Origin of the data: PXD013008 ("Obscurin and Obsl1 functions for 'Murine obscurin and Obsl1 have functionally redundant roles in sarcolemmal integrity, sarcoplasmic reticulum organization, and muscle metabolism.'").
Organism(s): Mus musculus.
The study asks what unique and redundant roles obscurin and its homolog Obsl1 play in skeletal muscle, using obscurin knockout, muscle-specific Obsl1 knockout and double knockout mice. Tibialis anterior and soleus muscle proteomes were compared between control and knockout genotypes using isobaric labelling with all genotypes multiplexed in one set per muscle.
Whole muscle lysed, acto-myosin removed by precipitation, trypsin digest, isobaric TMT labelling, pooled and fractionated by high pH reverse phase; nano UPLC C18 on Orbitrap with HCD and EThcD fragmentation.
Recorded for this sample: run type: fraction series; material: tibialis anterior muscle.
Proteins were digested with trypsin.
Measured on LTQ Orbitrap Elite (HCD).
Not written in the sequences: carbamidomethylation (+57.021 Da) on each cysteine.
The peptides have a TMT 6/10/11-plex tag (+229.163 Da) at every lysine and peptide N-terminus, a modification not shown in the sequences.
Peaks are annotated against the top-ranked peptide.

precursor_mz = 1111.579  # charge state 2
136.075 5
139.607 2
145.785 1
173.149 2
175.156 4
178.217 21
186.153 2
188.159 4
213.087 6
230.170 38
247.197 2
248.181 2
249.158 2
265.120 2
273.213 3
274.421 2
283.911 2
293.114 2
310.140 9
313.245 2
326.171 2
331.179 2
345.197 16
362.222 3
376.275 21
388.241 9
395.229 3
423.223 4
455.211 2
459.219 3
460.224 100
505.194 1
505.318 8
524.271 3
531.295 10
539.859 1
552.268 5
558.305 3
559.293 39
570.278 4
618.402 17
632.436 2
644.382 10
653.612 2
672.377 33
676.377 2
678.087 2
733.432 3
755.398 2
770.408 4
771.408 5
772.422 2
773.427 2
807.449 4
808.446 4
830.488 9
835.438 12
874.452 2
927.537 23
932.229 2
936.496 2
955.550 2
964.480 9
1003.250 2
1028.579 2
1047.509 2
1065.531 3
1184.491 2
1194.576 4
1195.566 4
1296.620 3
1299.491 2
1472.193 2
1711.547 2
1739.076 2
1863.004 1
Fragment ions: 376.275 (y1 +K), 505.318 (y2 +E), 618.402 (y3 +L), 733.432 (y4 +D), 830.488 (y5 +P), 927.537 (y6 +P), 1028.579 (y7 +T), 345.197 (b1 +D), 460.224 (b2 +D), 559.293 (b3 +V), 672.377 (b4 +L), 835.438 (b5 +Y), 964.480 (b6 +E), 1065.531 (b7 +T), 1194.576 (b8 +E), 1047.509 (b7-H2O), 531.295 (a3), 644.382 (a4), 807.449 (a5), 213.087 (int. PD), 265.120 (int. YE-CO), 293.114 (int. YE), 310.140 (int. PPD), 326.171 (int. PDL), 423.223 (int. PPDL), 455.211 (int. PDLE), 552.268 (int. PPDLE), 136.075 (imm(Y)), 230.170 (cleaved tag), 808.446 (a5 13C)
Suggested sequence: DDVLYETETPPDLEK - very high, 99%
PTMs: only the fixed ones
Elemental formula: C93[13C]8H158N18[15N]2O35
Calculated mass: 2221.1408 Da
Backbone bonds with an ion: 14 of 14
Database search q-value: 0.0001
Source protein: Myomesin 2 (Myom2, Q14BI5)
Location: 1166-1180
Neutral mass: 2221.143 Da
Order not fixed by the main ion series: none